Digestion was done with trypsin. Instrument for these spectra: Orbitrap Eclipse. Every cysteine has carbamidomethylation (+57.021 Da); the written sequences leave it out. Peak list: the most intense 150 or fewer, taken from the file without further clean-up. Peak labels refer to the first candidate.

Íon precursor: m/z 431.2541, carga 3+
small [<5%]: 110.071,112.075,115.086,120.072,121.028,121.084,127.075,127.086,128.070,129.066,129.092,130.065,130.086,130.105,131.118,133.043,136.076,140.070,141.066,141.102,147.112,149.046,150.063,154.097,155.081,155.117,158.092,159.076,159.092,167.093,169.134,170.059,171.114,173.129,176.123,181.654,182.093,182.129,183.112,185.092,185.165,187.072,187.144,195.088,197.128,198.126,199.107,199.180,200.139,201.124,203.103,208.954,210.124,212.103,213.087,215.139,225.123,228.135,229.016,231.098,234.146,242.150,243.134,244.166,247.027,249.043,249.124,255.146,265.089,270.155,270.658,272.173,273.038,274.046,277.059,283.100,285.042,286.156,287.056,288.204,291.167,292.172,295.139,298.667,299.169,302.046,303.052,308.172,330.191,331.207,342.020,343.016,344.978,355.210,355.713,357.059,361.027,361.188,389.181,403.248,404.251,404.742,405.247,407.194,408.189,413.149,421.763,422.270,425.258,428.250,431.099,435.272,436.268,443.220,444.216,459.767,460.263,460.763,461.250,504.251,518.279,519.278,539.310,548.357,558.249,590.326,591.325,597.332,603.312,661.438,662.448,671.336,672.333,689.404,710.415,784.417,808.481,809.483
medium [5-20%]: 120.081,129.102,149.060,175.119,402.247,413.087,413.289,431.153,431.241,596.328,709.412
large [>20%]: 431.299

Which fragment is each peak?
  175.119 y1
  331.207 y3
  402.247 y4
  539.310 y5
  270.155 y5(2+)
  596.328 y6
  298.667 y6(2+)
  709.412 y7
  355.210 y7(2+)
  808.481 y8
  404.742 y8(2+)
  243.134 b2
  158.092 y1-NH3
  460.263 y9-NH3(2+)
  225.123 b2-H2O
  215.139 a2
  425.258 prec-H2O(3+)
  228.135 int AGV
  308.172 int LGH
  110.071 imm(H)
  176.123 y1 13C
  270.658 y5(2+) 13C
  299.169 y6(2+) 13C
  355.713 y7(2+) 13C
  403.248 y4 13C
  405.247 y8(2+) 13C
  460.763 y9-NH3(2+) 13C
  597.332 y6 13C
  710.415 y7 13C
  809.483 y8 13C

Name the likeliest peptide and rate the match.
ELIQVLGHAGVR [very strong, 99%]
Likely interfering peptide: KYDPVVWLGSK [z=3] - y1 147.112, y2 234.146, y3 291.167, y4 404.251, b3 407.194, y5 590.326, b5 603.312, y6 689.404